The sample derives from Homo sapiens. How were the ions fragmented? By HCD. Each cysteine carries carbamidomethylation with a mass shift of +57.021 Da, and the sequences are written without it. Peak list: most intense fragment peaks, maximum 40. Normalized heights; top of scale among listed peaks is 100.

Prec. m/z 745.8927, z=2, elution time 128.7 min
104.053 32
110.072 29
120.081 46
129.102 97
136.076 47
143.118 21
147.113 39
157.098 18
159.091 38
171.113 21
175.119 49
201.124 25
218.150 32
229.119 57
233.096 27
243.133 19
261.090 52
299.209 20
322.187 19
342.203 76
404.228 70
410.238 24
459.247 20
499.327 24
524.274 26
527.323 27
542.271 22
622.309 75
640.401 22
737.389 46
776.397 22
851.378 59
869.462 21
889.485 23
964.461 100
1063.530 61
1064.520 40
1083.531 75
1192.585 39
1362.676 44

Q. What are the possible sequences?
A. KGLEVINDYHFR
Posterior probability: 99%

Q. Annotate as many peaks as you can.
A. [(110.07, "imm H"), (120.08, "imm F"), (136.08, "imm Y"), (143.12, "GL-CO internal"), (171.11, "GL internal"), (175.12, "y1"), (201.12, "EV-CO internal"), (229.12, "EV internal"), (243.13, "LE internal"), (299.21, "b3"), (322.19, "y2"), (342.20, "LEV internal"), (410.24, "b4-H2O"), (459.25, "y3"), (527.32, "b5"), (622.31, "y4"), (640.40, "b6"), (851.38, "y6"), (869.46, "b8"), (964.46, "y7"), (1063.53, "y8"), (1192.59, "y9"), (1362.68, "y11")]

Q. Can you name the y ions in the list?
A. y1, y2, y3, y4, y6, y7, y8, y9 and y11.

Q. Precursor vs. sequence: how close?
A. theoretical_mz=745.8912; error=+2.1 ppm.

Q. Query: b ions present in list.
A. b3, b5, b6 and b8.